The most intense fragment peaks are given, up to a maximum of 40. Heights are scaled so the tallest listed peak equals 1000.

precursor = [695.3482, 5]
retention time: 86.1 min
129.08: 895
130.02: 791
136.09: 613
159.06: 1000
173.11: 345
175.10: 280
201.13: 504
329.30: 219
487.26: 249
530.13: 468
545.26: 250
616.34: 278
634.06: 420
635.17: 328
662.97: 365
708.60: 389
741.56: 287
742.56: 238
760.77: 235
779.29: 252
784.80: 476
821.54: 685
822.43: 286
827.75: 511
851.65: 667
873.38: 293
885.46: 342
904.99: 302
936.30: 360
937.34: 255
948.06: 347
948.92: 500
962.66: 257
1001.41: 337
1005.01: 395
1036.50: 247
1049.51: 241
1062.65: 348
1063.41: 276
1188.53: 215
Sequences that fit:
1. KAEASFWTAEEVDLSKDLQHWETLKPEER [confident, 99%]
Molecular formula: C155H234N40O51; Monoisotopic mass: 3471.6947 Da; Error: +2.9 ppm; Neutral mass: 3471.705 Da
Peak assignments: 159.06 imm(W), 175.10 y1, 487.26 b5, 530.13 y4, 616.34 b6-H2O, 634.06 b6, 662.97 y10++, 708.60 y17+++, 784.80 y19+++, 827.75 y20+++, 851.65 y21+++, 904.99 y14++, 948.92 y15++, 1001.41 y8, 1005.01 y16++, 1062.65 y17++

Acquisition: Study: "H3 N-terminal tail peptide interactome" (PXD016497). The specimen is from Xenopus laevis. Recorded for this sample: material: egg extract; extract: biotinylated H3.3 N-terminal tail peptide pull-down, streptavidin beads. Proteins were cut into peptides with trypsin. The spectra come from Orbitrap Fusion, and fragmentation was by HCD. The fragment scans are low resolution (about ±0.5 m/z).